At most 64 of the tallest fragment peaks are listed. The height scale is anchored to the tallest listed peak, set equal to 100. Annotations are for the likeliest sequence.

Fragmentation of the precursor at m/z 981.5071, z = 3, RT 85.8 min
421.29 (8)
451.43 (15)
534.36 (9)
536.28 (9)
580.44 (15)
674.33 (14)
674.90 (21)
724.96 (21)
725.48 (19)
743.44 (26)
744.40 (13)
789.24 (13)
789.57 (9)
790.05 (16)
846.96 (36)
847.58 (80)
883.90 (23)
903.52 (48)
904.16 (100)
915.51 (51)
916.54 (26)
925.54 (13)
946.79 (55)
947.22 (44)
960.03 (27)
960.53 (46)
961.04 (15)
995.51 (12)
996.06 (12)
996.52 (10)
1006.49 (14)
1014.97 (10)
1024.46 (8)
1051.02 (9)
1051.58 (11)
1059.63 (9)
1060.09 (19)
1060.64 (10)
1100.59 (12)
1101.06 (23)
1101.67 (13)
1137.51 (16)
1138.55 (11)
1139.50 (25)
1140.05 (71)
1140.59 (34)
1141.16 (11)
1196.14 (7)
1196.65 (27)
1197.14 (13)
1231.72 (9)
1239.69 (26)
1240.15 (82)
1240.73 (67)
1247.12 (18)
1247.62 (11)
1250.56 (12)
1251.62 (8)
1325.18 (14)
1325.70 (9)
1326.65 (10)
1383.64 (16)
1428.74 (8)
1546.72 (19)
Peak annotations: 451.43: y1, 580.44: y2, 674.33: b12-H2O 2+ or y6 2+, 724.96: y7 2+, 743.44: y3, 744.40: y3 iso1, 789.57: b14-H2O 2+ or y8 2+, 846.96: y9 2+, 903.52: y10 2+, 915.51: y5, 916.54: y5 iso1, 960.53: y11 2+, 995.51: y12 2+, 1006.49: b9-H2O, 1014.97: b15 2+, 1024.46: b9, 1059.63: y13 2+, 1100.59: b17 2+, 1137.51: b10, 1138.55: b10 iso1, 1140.05: y14 2+, 1196.14: y15 2+, 1240.15: y16 2+, 1250.56: b11, 1251.62: b11 iso1, 1325.18: y18 2+
Candidates, best first:
1. MYGISLC[+57.0215]QAILDETK[+304.2071]GDYEK[+304.2071], 99%
Mods: carbamidomethylation on C7, a TMTpro tag on K15 and a TMTpro tag on K20
Molecular formula: C117[13C]14H210N26[15N]4O41S2
Calculated mass: 2941.5062 Da
Mass error: -2.3 ppm
Share of listed intensity explained: 41%
Backbone bonds with an ion: 14 of 19
From protein: Annexin A1 (ANXA1, P04083)
Position in protein: 318-337
Precursor neutral mass: 2941.499 Da
Residues the ladder does not order: M1-Y2, G3-I4, D12-E13, T14-K15, G16-D17

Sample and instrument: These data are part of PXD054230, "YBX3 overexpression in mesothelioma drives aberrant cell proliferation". Sample: Homo sapiens. Experimental condition: material: cultured cells; mixed conditions: mesothelioma patient-derived cell lines 7T, 8T, 13T and healthy primary control cells. The protein sample was treated with trypsin for digestion. Fragment spectra were generated by CID and measured on Orbitrap Fusion Lumos. MS2 resolution: low (0.5 m/z tolerance).